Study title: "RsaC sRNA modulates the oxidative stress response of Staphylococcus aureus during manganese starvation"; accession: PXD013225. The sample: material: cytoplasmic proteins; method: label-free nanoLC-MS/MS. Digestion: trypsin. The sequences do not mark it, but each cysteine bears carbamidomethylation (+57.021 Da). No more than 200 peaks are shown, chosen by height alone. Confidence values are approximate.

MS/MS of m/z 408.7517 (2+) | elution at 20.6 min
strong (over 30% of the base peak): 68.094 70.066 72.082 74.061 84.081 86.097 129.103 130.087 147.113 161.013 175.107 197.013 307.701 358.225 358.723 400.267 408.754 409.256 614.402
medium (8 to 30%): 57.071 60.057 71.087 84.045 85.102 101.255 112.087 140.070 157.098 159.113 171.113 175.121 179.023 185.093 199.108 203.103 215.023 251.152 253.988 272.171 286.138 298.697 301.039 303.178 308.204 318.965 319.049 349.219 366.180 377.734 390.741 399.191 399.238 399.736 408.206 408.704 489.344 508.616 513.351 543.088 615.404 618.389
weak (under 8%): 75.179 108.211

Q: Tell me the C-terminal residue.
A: R, that is, arginine.

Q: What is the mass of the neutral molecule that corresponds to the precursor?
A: Computed: 815.489 Da. Method: (m/z − 1.00728) × 2.

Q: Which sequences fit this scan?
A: TTTIKPR
Estimated confidence: 99%

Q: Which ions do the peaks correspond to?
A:
ion	m/z
imm P	70.07
a1	74.06
imm K-NH3	84.08
imm L/I	86.10
imm R-NH3	112.09
a2	175.11
y1	175.12
b2-H2O	185.09
b2	203.10
y2	272.17
b3-H2O	286.14
y5-H2O++	298.70
y5++	307.70
y5++ 13C	308.20
y6-H2O++	349.22
y6++	358.23
y6++ 13C	358.72
y3	400.27
prec++	408.75
prec++ 13C	409.26
y4	513.35
y5	614.40
y5 13C	615.40

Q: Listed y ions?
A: y1, y2, y3, y4, y5 and y6.

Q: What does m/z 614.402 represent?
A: The peak at m/z 614.402 is y5: the last 5 residues (TIKPR), charge 1+.

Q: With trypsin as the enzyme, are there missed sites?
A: Zero.

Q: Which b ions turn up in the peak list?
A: b2.